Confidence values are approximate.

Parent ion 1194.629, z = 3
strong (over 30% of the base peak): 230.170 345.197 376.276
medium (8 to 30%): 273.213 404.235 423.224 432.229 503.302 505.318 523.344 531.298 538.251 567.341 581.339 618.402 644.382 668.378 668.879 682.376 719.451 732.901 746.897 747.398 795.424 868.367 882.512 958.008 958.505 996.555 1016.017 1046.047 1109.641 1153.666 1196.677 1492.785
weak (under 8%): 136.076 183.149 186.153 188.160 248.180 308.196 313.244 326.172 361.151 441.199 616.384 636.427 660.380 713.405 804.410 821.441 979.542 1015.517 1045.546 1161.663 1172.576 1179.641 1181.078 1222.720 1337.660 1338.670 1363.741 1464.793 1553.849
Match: (tmt)-DSVLC(cam)K(tmt)W(ox)EPPLDDGGSEIINYTLEK(tmt) (0.90)
Formula: C151[13C]12H256N33[15N]3O51S
Theoretical neutral mass: 3580.8580 Da
Matched intensity: 79%
Bonds covered: 19 of 24
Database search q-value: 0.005
Protein match: Titin (Ttn, A2ASS6)
Position in protein: 16605-16629
Taxon: Mus musculus
Measured neutral mass: 3580.865 Da
Order taken from the database: P10-D12, G14-E17
Marked peaks: 136.076 immonium Y, 230.170 tag ion, 308.196 PPL internal, 326.172 PLD internal, 345.197 b1, 376.276 y1, 404.235 a2, 423.224 PPLD internal, 432.229 b2, 441.199 PLDD internal, 503.302 a3, 505.318 y2, 531.298 b3, 538.251 PPLDD internal, 581.339 b6^2, 616.384 a4, 618.402 y3, 644.382 b4, 682.376 b7^2, 719.451 y4, 746.897 b8^2, 747.398 b8^2 isotope, 795.424 b9^2, 804.410 b5, 882.512 y5, 958.008 b12^2, 958.505 b12^2 isotope, 996.555 y6, 1015.517 b13^2, 1016.017 b13^2 isotope, 1045.546 y17^2, 1046.047 y17^2 isotope, 1109.641 y7, 1161.663 b6, 1222.720 y8, 1363.741 b7, 1464.793 a8, 1492.785 b8

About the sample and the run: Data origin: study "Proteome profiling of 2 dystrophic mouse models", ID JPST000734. The sample material stems from Mus musculus. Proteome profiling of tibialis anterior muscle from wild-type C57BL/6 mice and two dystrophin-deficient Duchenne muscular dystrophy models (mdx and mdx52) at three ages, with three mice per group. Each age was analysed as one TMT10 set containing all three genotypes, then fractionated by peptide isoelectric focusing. Sample conditions: strain: C57BL/6 background; material: tibialis anterior muscle; health: mixed: healthy and Duchenne muscular dystrophy models; time: 80 weeks of age; multiplexed genotypes: wild type, mdx, mdx52 (3 mice each); fraction: IEF fraction 18. Proteins were proteolysed with trypsin. Spectra were recorded on Q Exactive using HCD fragmentation.